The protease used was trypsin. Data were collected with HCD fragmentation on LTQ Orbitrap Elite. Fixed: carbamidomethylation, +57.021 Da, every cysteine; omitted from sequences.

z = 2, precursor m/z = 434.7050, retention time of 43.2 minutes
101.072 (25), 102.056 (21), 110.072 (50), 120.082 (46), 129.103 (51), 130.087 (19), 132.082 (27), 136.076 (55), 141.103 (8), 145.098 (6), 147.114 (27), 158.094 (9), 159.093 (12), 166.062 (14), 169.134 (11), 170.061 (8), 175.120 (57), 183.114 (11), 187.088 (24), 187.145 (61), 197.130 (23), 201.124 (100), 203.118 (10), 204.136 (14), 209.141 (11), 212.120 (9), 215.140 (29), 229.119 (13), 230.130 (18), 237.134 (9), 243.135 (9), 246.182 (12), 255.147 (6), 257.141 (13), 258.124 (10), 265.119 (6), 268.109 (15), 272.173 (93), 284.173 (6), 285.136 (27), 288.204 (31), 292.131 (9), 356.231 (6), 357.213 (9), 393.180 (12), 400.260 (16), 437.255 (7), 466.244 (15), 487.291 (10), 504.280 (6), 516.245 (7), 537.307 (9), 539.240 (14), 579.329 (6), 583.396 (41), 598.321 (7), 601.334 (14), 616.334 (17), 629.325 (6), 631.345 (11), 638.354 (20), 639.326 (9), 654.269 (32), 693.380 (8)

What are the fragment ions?
y(1) +R	175.120
y(4) +CFG	539.240
y(5) +D	654.269
b(2) +TL	215.140
y(1)-NH3	158.094
b(2)-H2O	197.130
a(2)	187.145
imm(F)	120.082

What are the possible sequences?
TLDCFGR
How sure: fairly high, 90%
Competing matches: none in contention

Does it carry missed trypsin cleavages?
Count: 0.